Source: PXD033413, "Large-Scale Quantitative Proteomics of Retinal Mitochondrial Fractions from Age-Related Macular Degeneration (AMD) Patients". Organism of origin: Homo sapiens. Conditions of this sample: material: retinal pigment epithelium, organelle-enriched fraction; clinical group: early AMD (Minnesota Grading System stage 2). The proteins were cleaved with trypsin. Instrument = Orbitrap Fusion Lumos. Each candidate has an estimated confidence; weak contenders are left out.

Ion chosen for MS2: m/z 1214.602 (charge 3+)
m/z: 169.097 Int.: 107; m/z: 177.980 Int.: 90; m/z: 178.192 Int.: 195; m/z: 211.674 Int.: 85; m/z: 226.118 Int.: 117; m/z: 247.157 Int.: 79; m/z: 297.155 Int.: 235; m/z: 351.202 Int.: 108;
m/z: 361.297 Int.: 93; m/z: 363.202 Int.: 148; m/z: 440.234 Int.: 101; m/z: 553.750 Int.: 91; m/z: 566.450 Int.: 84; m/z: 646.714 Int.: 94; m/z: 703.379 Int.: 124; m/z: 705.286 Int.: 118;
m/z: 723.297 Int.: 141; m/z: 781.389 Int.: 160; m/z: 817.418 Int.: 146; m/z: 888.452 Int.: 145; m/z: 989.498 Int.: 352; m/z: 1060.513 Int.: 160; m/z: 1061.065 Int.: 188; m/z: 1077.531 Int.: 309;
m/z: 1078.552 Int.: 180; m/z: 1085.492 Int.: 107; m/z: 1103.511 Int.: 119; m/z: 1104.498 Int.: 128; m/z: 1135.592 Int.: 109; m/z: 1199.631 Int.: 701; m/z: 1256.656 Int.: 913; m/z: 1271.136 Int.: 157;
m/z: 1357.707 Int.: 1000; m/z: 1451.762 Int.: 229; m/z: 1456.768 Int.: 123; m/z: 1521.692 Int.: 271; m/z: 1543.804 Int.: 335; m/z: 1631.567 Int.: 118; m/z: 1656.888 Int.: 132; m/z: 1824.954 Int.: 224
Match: TSAGSYSSPPPAPYSAPQAPALSVTGPITANSEQIAR
Conf.: fairly confident, 90%
Other possibilities: none in contention
Mods: none
Molecular formula: C159H249N43O55
Intensity explained: 68%
Cleavages seen: 13 of 36
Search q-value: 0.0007
From protein: TOM1-like protein 2 (TOM1L2, Q6ZVM7)
Species: Homo sapiens
Precursor neutral mass: 3640.784 Da
Residues whose order the peaks leave open: T1-A12, P13-A16, P17-A19, P20-A21, P27-I28, S32-R37
Assignments:
m/z: 169.097 Int.: 107 (int. PA); m/z: 177.980 Int.: 90 (none); m/z: 178.192 Int.: 195 (none); m/z: 211.674 Int.: 85 (none); m/z: 226.118 Int.: 117 (int. PQ); m/z: 247.157 Int.: 79 (none); m/z: 297.155 Int.: 235 (int. APQ); m/z: 351.202 Int.: 108 (none);
m/z: 361.297 Int.: 93 (none); m/z: 363.202 Int.: 148 (int. PPPA); m/z: 440.234 Int.: 101 (none); m/z: 553.750 Int.: 91 (none); m/z: 566.450 Int.: 84 (none); m/z: 646.714 Int.: 94 (none); m/z: 703.379 Int.: 124 (y6); m/z: 705.286 Int.: 118 (none);
m/z: 723.297 Int.: 141 (b8-H2O); m/z: 781.389 Int.: 160 (none); m/z: 817.418 Int.: 146 (y7); m/z: 888.452 Int.: 145 (y8); m/z: 989.498 Int.: 352 (y9); m/z: 1060.513 Int.: 160 (none); m/z: 1061.065 Int.: 188 (y21^2); m/z: 1077.531 Int.: 309 (none);
m/z: 1078.552 Int.: 180 (none); m/z: 1085.492 Int.: 107 (b12-H2O); m/z: 1103.511 Int.: 119 (b12); m/z: 1104.498 Int.: 128 (none); m/z: 1135.592 Int.: 109 (none); m/z: 1199.631 Int.: 701 (y11); m/z: 1256.656 Int.: 913 (y12); m/z: 1271.136 Int.: 157 (none);
m/z: 1357.707 Int.: 1000 (y13); m/z: 1451.762 Int.: 229 (none); m/z: 1456.768 Int.: 123 (y14); m/z: 1521.692 Int.: 271 (b16); m/z: 1543.804 Int.: 335 (y15); m/z: 1631.567 Int.: 118 (none); m/z: 1656.888 Int.: 132 (y16); m/z: 1824.954 Int.: 224 (y18)